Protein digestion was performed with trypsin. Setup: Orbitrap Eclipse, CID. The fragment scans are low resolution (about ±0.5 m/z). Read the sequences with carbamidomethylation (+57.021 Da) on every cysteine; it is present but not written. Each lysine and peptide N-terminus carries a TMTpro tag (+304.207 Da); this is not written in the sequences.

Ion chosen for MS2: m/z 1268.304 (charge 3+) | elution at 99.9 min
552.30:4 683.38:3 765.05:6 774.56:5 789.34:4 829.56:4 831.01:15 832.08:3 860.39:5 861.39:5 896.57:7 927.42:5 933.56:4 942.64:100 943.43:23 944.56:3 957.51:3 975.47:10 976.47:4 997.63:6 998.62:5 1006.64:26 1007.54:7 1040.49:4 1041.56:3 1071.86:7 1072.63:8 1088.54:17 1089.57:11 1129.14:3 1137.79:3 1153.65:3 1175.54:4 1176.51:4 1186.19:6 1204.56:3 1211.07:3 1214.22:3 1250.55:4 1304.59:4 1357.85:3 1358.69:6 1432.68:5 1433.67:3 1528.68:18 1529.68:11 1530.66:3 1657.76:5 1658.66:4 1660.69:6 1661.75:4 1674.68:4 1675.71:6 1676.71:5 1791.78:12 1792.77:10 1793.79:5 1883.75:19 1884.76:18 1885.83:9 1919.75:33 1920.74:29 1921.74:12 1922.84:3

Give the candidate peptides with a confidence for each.
NLQESVLSEQDLMQPEEPDYLLDEMTK
Reliability: 0.99
Competing matches: none

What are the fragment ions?
552.30: y2
683.38: y3
789.34: b4
831.01: b12++
896.57: b13++
927.42: y5
942.64: y13++
957.51: b6-H2O
975.47: b6
976.47: b6 isotope
1006.64: y14++
1040.49: y6
1041.56: y6 isotope
1071.86: y15++
1088.54: b7
1089.57: b7 isotope
1153.65: y7
1175.54: b8
1176.51: b8 isotope
1186.19: y17++
1304.59: b9
1432.68: b10
1433.67: b10 isotope
1528.68: y10
1657.76: y11
1658.66: y11 isotope
1660.69: b12
1661.75: b12 isotope
1791.78: b13
1792.77: b13 isotope
1883.75: y13
1884.76: y13 isotope
1919.75: b14
1920.74: b14 isotope